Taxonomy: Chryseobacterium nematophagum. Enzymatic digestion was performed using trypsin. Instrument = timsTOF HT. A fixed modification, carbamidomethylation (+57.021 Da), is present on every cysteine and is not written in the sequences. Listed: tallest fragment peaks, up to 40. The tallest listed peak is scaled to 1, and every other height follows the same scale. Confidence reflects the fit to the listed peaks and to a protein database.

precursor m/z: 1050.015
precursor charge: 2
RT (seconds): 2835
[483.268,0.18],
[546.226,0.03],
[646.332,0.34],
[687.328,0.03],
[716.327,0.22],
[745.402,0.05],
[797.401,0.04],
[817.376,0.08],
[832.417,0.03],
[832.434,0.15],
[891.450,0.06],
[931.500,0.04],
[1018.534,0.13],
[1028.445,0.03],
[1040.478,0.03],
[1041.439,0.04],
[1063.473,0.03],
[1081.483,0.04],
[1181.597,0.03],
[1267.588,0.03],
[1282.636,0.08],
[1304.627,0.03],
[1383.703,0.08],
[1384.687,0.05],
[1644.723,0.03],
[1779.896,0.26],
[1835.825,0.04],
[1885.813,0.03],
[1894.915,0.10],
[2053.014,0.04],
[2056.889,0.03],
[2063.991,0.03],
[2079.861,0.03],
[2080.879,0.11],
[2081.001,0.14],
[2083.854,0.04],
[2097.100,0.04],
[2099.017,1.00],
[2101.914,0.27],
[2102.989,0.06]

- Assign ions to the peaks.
  483.268: y4, 546.226: b5, 646.332: y5, 716.327: b7, 745.402: y6, 817.376: b8, 832.434: y7, 931.500: y8, 1018.534: y9, 1063.473: b10-18, 1081.483: b10, 1181.597: y10, 1267.588: b12, 1282.636: y11, 1383.703: y12, 1779.896: y16, 1894.915: y17, 2099.017: precursor

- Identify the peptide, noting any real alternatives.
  {"GFDPEGLTTYSVSVYPNPR": "high, 99%"}

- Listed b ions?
  b5, b7, b8, b10 and b12.

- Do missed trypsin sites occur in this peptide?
  No, none.

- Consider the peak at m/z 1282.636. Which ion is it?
  m/z: 1282.636 | Ion: y11 | Description: the last 11 residues (TYSVSVYPNPR), charge 1+